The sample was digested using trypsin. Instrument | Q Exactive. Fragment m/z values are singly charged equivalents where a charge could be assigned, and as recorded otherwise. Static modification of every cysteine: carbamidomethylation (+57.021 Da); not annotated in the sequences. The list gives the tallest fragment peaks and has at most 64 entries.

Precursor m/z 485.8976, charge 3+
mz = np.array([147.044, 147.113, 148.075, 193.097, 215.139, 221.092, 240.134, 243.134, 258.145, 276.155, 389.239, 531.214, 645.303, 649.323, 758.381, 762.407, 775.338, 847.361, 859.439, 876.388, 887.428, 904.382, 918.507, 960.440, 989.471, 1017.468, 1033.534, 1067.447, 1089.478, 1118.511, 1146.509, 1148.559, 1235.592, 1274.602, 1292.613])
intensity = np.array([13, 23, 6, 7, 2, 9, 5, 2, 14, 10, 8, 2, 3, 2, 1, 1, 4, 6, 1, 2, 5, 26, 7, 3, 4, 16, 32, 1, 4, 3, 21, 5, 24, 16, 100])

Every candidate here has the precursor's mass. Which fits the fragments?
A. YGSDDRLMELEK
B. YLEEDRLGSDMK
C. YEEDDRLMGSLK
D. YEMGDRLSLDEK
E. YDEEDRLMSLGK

Result: A, YGSDDRLMELEK.

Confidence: high
Peak identities: 147.113 y1, 193.097 a2, 215.139 internal EL-CO, 221.092 b2, 243.134 internal EL, 258.145 y2-H2O, 276.155 y2, 389.239 y3, 649.323 y5, 762.407 y6, 918.507 y7, 1033.534 y8, 1067.447 b9, 1148.559 y9, 1235.592 y10, 1274.602 y11-H2O, 1292.613 y11